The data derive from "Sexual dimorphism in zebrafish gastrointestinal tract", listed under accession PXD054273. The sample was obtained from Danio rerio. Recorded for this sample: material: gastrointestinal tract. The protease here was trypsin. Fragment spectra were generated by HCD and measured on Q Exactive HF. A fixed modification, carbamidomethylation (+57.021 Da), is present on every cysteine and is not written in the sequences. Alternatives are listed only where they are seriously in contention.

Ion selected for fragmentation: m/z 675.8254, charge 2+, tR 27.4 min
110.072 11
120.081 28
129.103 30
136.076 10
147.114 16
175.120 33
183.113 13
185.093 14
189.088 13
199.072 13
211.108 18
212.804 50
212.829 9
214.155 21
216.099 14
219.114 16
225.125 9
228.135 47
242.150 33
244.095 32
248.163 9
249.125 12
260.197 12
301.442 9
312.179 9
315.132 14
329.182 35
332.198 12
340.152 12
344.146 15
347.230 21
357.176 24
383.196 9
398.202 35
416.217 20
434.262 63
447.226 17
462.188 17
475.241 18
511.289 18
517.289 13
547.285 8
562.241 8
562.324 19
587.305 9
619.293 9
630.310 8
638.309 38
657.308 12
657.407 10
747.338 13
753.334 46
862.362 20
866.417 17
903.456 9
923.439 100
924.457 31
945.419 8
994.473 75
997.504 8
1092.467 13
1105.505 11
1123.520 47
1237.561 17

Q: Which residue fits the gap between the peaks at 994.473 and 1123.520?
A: A gap of 129.047 fits glutamate (E), residue mass 129.043.

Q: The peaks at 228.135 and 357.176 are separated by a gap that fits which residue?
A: Observed 129.041, residue mass 129.043, matched to glutamate (E).

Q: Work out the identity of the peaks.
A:
175.12  y1+
312.18  y2+
475.24  y3+
638.31  y4+
753.33  y5+
866.42  y6+
923.44  y7+
994.47  y8+
1123.52  y9+
1237.56  y10+
619.29  y10++
228.14  b2+
357.18  b3+
1105.51  y9-H2O+
211.11  b2-NH3+
340.15  b3-NH3+
329.18  a3+
216.10  internal-NE-CO
242.15  internal-AGL
244.10  internal-NE
315.13  internal-NEA
110.07  imm. H
136.08  imm. Y

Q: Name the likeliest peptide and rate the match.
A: INEAGLDYYHR
Probability: 99%

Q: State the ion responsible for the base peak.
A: At m/z 923.439: y7+, corresponding to the last 7 residues (GLDYYHR), charge 1+.

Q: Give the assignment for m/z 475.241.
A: m/z 475.241 is due to y3+, that is, the last 3 residues (YHR), charge 1+.